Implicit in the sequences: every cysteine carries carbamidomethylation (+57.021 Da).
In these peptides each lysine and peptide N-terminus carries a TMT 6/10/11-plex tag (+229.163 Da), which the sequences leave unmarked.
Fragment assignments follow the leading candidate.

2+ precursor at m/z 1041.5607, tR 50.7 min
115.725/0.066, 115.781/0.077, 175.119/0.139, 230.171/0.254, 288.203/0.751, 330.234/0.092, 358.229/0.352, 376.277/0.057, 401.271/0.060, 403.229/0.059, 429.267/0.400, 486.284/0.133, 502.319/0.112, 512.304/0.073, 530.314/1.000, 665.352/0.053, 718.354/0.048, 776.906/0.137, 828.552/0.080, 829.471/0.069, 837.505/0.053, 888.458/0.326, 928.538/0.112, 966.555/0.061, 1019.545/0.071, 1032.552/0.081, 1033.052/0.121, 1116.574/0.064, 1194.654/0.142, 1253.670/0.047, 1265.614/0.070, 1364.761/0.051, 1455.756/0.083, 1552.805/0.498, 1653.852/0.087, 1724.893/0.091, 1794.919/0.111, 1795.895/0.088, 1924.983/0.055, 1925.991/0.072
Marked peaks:
175.119 y1 +R
288.203 y2 +I
403.229 y3 +D
718.354 y5 +WE
888.458 y7 +AV
1116.574 y9 +LD
1455.756 y12 +PIE
1552.805 y13 +P
776.906 y13(2+)
1653.852 y14 +T
1724.893 y15 +A
358.229 b1 +Q
429.267 b2 +A
530.314 b3 +T
837.505 b6 +PPI
966.555 b7 +E
1194.654 b9 +LD
1364.761 b11 +AV
1794.919 b14 +WED
512.304 b3-H2O
330.234 a1
401.271 a2
502.319 a3
1032.552 precursor-H2O(2+)
1033.052 precursor-NH3(2+)
665.352 int(PPIELD)
230.171 cleaved tag
Best hit: QATPPIELDAVWEDIR
How sure: confident, 99%
Modified residues: only the fixed ones
Monoisotopic mass: 2081.0996 Da
Intensity explained: 84%
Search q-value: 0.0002
Protein match: Pre-mRNA processing factor 40 homolog A (Prpf40a, A0A8I5ZVY5)
Observed mass: 2081.107 Da
Order not shown by the fragments: P5-I6, L8-D9, A10-V11, W12-E13

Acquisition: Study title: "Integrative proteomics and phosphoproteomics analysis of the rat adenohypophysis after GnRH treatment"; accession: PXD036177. The material is from Rattus norvegicus. Sample conditions: material: adenohypophysis; multiplexed conditions: negative control and GnRH (gonadorelin) treated. The digesting enzyme was trypsin. MS instrument: Q Exactive HF | fragmentation: HCD.